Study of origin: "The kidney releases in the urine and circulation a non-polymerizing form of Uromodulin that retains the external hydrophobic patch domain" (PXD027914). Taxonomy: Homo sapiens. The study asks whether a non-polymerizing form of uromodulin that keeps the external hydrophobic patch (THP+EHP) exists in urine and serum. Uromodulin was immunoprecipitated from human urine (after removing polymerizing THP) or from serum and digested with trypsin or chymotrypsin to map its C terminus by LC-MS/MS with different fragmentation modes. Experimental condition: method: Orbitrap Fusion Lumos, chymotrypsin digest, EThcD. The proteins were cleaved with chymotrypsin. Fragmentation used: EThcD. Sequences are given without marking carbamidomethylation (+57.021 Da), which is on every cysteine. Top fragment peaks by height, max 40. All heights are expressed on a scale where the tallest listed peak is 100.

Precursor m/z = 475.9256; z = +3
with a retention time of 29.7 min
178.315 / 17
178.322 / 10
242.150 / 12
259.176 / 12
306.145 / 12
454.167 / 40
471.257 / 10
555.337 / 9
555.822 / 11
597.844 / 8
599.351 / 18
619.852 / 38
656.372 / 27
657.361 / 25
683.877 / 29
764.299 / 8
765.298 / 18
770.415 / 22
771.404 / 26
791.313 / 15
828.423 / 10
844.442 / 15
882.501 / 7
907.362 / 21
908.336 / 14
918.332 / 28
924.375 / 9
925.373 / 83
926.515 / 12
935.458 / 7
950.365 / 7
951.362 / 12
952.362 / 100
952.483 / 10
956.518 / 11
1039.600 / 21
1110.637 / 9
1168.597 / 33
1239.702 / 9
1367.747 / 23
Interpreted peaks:
844.442 → y7
657.361 → z5
771.404 → z6 +N
828.423 → z7 +G
956.518 → z8 +K
1168.597 → z10 +DP
242.150 → b2 +IQ
259.176 → c2 +IQ
471.257 → c4 +DP
599.351 → c5 +K
656.372 → c6 +G
770.415 → c7 +N
926.515 → c8 +R
1039.600 → c9 +I
1110.637 → c10 +A
555.822 → c10(2+)
619.852 → c11(2+) +Q
Ranked matches:
#1 IQDPKGNRIAQW	0.99
Modifications: none
Formula: C63H100N20O18
Monoisotopic mass: 1424.7524 Da
Precursor error: +1.8 ppm
Explained intensity: 39%
Backbone bonds with an ion: 9 of 11
Protein's organism: Homo sapiens
Observed mass: 1424.755 Da
Stretches of unproven order: I1-Q2, D3-P4